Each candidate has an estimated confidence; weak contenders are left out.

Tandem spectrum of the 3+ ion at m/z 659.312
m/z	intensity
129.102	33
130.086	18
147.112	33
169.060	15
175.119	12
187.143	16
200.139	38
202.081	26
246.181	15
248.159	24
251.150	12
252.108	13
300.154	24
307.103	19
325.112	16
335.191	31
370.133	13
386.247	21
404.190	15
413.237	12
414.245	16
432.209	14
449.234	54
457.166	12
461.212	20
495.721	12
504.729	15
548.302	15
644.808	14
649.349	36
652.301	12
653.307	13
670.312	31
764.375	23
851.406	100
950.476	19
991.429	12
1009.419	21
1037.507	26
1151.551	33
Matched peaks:
147.112,y1+
248.159,y2+
335.191,y3+
449.234,y4+
548.302,y5+
649.349,y6+
764.375,y7+
851.406,y8+
950.476,y9+
1037.507,y10+
1151.551,y11+
644.808,y12++
129.102,y1-H2O+
130.086,y1-NH3+
432.209,y4-NH3+
169.060,b2-NH3+
370.133,b4-NH3+
457.166,b5-NH3+
670.312,b7-H2O+
404.190,b8-H2O++
461.212,b9-H2O++
504.729,b10-H2O++
653.307,precursor-H2O+++
202.081,internal SN
251.150,internal LH
252.108,internal HN
Best candidate: QGSNSTLHNSVSDTVNSTK
Est. probability: 99%
Elemental formula: C78H130N26O34
Share of listed intensity explained: 73%
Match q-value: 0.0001
From protein: Host cell factor 2 (Hcfc2, Q9D968)
Precursor neutral mass: 1974.914 Da

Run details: Species sampled: Mus musculus. Conditions of this sample: material: male germ cells; fraction: fraction 2. Proteins were proteolysed with trypsin. Fragmentation by HCD; spectra measured on Q Exactive HF.